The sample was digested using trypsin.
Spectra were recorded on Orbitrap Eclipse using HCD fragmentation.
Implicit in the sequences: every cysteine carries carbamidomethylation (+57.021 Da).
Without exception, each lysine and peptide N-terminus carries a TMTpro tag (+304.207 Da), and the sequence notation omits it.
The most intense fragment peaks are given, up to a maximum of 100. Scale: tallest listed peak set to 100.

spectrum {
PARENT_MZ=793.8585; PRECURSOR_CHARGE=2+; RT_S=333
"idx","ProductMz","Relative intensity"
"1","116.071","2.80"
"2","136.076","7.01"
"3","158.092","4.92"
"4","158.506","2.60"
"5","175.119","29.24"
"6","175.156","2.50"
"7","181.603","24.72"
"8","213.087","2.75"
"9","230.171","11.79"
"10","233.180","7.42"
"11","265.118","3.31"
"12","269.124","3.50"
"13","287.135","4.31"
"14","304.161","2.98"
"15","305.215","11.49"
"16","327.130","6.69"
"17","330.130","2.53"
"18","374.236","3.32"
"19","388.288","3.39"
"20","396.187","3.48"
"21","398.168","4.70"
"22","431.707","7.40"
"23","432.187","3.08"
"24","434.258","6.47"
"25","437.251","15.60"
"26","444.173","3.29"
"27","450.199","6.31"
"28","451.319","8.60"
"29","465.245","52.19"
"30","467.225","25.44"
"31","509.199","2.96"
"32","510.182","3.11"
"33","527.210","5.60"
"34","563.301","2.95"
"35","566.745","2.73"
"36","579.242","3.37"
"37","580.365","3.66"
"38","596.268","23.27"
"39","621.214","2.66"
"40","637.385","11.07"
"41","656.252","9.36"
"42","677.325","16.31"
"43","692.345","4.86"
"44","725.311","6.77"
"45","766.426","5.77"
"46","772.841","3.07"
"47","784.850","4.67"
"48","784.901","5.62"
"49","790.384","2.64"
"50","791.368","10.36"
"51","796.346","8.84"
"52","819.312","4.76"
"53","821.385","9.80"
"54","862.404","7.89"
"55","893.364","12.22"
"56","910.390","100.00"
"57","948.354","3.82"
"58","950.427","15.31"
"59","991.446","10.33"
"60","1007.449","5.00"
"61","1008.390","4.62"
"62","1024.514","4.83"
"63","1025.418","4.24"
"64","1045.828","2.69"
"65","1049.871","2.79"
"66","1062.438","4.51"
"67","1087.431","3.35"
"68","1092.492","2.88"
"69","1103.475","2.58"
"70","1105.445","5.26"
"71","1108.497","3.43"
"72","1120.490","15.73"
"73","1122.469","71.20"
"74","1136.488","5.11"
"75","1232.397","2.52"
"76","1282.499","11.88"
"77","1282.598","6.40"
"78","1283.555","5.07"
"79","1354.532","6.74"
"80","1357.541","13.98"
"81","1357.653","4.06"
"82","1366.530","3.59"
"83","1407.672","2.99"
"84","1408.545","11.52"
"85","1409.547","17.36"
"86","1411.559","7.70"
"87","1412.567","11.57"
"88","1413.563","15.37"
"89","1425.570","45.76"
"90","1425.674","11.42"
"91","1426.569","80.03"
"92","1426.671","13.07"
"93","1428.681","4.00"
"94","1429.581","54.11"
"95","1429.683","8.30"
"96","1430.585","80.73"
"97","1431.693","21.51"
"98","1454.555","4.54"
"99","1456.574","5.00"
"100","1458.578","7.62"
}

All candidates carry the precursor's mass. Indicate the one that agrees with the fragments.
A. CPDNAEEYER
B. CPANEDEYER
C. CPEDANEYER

Pick A, CPDNAEEYER.

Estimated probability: 0.99
Identified fragments:
m/z 175.119: y1
m/z 304.161: y2
m/z 467.225: y3
m/z 596.268: y4
m/z 725.311: y5
m/z 796.346: y6
m/z 910.390: y7
m/z 1025.418: y8
m/z 1122.469: y9
m/z 465.245: b1
m/z 677.325: b3
m/z 791.368: b4
m/z 862.404: b5
m/z 991.446: b6
m/z 1120.490: b7
m/z 1283.555: b8
m/z 158.092: y1-17
m/z 287.135: y2-17
m/z 450.199: y3-17
m/z 579.242: y4-17
m/z 893.364: y7-17
m/z 1008.390: y8-17
m/z 1105.445: y9-17
m/z 437.251: a1
m/z 1092.492: a7
m/z 784.850: precursor-18(2+)
m/z 327.130: internal-PDN
m/z 330.130: internal-AEE
m/z 398.168: internal-PDNA
m/z 444.173: internal-NAEE
m/z 527.210: internal-PDNAE
m/z 656.252: internal-PDNAEE
m/z 136.076: imm. Y
m/z 305.215: cleaved tag